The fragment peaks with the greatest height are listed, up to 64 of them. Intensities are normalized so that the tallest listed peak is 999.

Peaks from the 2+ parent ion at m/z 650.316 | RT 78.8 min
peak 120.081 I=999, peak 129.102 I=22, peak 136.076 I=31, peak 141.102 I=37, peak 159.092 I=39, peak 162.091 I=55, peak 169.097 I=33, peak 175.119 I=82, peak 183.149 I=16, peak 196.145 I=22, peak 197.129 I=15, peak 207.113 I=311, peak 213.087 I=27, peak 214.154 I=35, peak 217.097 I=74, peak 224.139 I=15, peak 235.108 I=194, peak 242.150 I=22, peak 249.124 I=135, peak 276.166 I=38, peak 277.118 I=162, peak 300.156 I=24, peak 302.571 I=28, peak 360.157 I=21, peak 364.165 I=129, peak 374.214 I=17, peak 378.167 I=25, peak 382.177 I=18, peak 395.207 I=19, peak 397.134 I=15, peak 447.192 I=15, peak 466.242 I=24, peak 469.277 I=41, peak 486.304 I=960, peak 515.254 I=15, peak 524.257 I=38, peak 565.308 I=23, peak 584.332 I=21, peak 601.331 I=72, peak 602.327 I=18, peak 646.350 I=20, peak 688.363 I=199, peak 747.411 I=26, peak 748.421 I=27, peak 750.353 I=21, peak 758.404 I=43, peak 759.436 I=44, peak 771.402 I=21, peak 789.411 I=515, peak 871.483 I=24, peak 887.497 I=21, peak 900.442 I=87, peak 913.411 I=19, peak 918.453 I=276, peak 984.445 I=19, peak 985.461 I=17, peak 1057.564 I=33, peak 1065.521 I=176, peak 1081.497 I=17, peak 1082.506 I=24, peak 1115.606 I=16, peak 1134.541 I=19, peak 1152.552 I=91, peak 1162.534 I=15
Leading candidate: FSFETSDPITR (confident, 99%)
Protein: Uncharacterized protein (GEV33_010524, A0A8J6HDV0)
Peak assignments:
120.081: immonium F
175.119: y1
207.113: a2
213.087: int(DP)
217.097: b2-H2O
235.108: b2
249.124: int(FE-CO)
276.166: y2
277.118: int(FE)
360.157: int(FET-H2O)
364.165: b3-H2O
378.167: int(FET)
382.177: b3
395.207: y7++
469.277: y4-NH3
486.304: y4
524.257: y9-H2O++
601.331: y5
688.363: y6
771.402: y7-H2O
789.411: y7
900.442: y8-H2O
918.453: y8
1065.521: y9
1134.541: y10-H2O
1152.552: y10

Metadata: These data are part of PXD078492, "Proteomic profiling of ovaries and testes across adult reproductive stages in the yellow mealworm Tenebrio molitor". Derived from Tenebrio molitor. Conditions of this sample: material: ovary; time: 1 days post-eclosion. The digest was prepared with trypsin. Spectra were recorded on Q Exactive HF using HCD fragmentation.